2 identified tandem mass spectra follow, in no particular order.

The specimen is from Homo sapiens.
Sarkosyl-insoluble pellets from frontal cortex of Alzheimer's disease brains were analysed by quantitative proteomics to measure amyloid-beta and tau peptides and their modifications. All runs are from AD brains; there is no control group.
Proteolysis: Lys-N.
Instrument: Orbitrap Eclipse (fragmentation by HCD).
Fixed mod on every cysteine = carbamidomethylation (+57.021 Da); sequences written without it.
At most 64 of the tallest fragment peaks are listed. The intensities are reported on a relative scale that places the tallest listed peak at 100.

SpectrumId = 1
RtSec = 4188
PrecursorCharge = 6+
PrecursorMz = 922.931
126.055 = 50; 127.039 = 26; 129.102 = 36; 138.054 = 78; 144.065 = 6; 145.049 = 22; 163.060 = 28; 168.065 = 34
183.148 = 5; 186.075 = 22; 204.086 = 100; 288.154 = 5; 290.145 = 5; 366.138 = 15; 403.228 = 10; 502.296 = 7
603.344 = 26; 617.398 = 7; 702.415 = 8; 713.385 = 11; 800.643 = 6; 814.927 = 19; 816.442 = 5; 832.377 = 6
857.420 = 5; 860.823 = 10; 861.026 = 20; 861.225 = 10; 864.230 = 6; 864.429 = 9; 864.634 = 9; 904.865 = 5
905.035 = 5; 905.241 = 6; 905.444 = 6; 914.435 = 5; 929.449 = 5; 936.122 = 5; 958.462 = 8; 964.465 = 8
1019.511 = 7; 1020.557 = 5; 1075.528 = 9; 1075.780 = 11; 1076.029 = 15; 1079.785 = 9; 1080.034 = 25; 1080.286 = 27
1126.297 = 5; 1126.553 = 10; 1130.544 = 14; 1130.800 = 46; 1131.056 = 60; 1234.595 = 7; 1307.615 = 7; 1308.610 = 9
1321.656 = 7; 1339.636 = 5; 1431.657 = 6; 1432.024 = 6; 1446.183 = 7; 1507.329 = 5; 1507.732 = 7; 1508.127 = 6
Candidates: {"KVLYLSAFTSKDEGTYTCALHHSGHSPPISSQN[Glycan:HexNAc2Hex5]VTVLRD": "90%"}
Elemental formula: C235H371N55O96S | Backbone bonds with an ion: 7 of 38 | Order taken from the database: K1-L5, S6-S26, P27-N33, R38-D39
Peak assignments: 138.054 -> oxonium HexNAc fragment; 144.065 -> oxonium HexNAc fragment; 168.065 -> oxonium HexNAc-2H2O; 186.075 -> oxonium HexNAc-H2O; 204.086 -> oxonium HexNAc; 288.154 -> int(ISS); 290.145 -> y2; 366.138 -> oxonium HexHexNAc; 403.228 -> y3; 502.296 -> y4; 603.344 -> y5; 617.398 -> b5; 702.415 -> y6; 713.385 -> y13^2; 964.465 -> b26^3; 1079.785 -> Y0^4; 1080.034 -> Y0^4+i; 1080.286 -> Y0^4+2i; 1130.544 -> Y1^4; 1130.800 -> Y1^4+i; 1131.056 -> Y1^4+2i; 1446.183 -> b26^2

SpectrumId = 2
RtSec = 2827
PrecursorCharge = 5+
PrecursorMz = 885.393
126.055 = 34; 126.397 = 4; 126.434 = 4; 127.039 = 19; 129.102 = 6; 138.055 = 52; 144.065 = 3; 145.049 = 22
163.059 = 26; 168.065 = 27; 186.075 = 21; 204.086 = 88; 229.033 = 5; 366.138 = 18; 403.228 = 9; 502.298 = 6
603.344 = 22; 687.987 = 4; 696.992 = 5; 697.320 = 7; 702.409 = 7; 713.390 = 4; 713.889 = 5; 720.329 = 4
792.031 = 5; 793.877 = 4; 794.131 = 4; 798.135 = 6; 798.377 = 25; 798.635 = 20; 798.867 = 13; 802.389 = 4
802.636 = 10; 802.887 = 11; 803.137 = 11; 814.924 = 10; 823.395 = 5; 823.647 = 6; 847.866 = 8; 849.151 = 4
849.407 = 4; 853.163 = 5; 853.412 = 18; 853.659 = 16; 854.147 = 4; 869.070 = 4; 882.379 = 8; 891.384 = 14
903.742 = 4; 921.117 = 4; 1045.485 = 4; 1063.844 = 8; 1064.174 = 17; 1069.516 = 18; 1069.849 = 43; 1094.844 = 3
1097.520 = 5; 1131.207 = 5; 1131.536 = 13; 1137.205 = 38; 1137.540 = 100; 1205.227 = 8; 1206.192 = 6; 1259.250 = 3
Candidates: {"KDEGTYTCALHHSGHSPPISSQN[Glycan:HexNAc2Hex5]VTVLRD": "90%"}
Elemental formula: C181H288N44O82S | Backbone bonds with an ion: 7 of 28 | Order taken from the database: K1-H15, P17-I19, S20-N23, L27-D29
Peak assignments: 138.055 -> oxonium HexNAc fragment; 144.065 -> oxonium HexNAc fragment; 168.065 -> oxonium HexNAc-2H2O; 186.075 -> oxonium HexNAc-H2O; 204.086 -> oxonium HexNAc; 366.138 -> oxonium HexHexNAc; 403.228 -> y3; 502.298 -> y4; 603.344 -> y5; 696.992 -> b19^3; 697.320 -> b19^3+i; 702.409 -> y6; 713.390 -> y13^2; 713.889 -> y13^2+i; 802.389 -> Y0^4; 802.636 -> Y0^4+i; 802.887 -> Y0^4+2i; 803.137 -> Y0^4+3i; 847.866 -> b15^2; 853.163 -> Y1^4; 853.412 -> Y1^4+i; 853.659 -> Y1^4+2i; 882.379 -> b16-H2O^2; 891.384 -> b16^2; 1069.516 -> Y0^3; 1069.849 -> Y0^3+i; 1137.205 -> Y1^3; 1137.540 -> Y1^3+i